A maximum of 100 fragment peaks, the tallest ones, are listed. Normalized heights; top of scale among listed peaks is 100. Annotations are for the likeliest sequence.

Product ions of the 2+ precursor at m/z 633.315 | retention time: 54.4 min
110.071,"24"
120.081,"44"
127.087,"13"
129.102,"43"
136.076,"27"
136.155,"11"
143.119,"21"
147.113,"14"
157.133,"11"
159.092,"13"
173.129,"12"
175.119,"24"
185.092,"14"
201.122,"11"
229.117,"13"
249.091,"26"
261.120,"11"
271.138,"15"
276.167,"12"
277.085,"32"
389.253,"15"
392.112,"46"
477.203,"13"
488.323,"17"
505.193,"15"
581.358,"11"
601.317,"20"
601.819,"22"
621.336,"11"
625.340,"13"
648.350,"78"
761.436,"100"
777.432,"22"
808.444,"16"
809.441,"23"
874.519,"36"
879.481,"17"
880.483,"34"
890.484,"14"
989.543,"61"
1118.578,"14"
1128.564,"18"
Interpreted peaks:
175.12,y1
201.12,int DI-28
229.12,int DI
249.09,a2
276.17,y2
277.09,b2
389.25,y3
392.11,b3
477.20,a4
488.32,y4
505.19,b4
601.32,precursor-64^2+
601.82,precursor-64^2+ isotope
648.35,y5
761.44,y6
874.52,y7
989.54,y8
1118.58,y9
Leading candidate: M(ox)EDILC(cam)VLTR - very high
Molecular formula: C52H92N14O18S2 | Monoisotopic mass: 1264.6155 Da | Matched intensity: 55% | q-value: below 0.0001

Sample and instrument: Sample: Homo sapiens. Sample details: material: cell lysate affinity pull-down. Peptides were generated by digestion with trypsin. Instrument = Q Exactive Plus; fragmentation = HCD.